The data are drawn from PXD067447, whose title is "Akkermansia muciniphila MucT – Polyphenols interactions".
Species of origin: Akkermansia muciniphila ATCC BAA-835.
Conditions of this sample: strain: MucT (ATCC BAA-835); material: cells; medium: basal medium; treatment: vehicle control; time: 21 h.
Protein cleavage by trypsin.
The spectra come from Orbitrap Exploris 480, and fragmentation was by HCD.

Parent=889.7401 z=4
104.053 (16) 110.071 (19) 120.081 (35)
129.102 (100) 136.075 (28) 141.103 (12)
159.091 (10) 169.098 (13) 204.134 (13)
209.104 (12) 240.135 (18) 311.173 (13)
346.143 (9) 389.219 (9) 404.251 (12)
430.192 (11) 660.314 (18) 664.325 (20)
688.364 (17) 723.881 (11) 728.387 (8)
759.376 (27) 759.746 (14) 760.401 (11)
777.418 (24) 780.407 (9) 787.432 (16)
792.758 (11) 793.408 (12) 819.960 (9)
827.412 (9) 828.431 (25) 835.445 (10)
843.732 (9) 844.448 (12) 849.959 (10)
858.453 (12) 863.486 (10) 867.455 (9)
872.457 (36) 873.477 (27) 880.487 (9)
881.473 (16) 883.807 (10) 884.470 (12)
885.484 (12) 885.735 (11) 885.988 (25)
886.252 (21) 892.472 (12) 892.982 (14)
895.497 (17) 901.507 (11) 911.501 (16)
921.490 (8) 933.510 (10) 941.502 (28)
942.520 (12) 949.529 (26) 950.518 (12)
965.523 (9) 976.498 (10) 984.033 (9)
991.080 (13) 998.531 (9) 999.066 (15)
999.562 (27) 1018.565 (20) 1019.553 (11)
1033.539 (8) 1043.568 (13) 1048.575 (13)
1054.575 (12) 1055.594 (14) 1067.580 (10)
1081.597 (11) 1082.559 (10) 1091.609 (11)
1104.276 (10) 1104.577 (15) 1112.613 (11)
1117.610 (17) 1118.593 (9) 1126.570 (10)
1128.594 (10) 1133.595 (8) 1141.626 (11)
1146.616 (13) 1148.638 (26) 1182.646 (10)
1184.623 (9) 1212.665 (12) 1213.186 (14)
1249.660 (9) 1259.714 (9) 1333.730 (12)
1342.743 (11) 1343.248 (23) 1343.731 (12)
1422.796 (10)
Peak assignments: 104.053 -> immonium M, 120.081 -> immonium F, 129.102 -> y1-18, 136.075 -> immonium Y, 204.134 -> y2, 346.143 -> int. DMV, 389.219 -> y7(2+), 404.251 -> y4, 430.192 -> b4, 660.314 -> b6, 664.325 -> y6, 688.364 -> b12(2+), 723.881 -> b13(2+), 759.376 -> b7, 760.401 -> y7-17, 777.418 -> y7, 780.407 -> b14(2+), 872.457 -> b8, 873.477 -> y8-17, 884.470 -> y15-17(2+), 885.484 -> parent-17(4+), 885.735 -> parent-17(4+) M+1, 885.988 -> parent-17(4+) M+2, 892.982 -> y15(2+), 895.497 -> y23(3+), 949.529 -> y16(2+), 999.066 -> y17(2+), 999.562 -> y17(2+) M+1, 1018.565 -> y9, 1055.594 -> y18(2+), 1067.580 -> b19(2+), 1128.594 -> y10-18, 1146.616 -> y10, 1148.638 -> y20(2+), 1212.665 -> y21(2+), 1259.714 -> y11, 1333.730 -> b23(2+), 1342.743 -> y23(2+), 1343.248 -> y23(2+) M+1
Top candidate: GEKDMVVLPYKDALVLFSKYLQQLIMESLGK
Chance of being right: 0.99
Cleavages seen: 20 of 30
Species: Akkermansia muciniphila
Stretches of unproven order: G1-D4, M5-V6, P9-Y10, F17-K19, M26-E27, S28-L29, G30-K31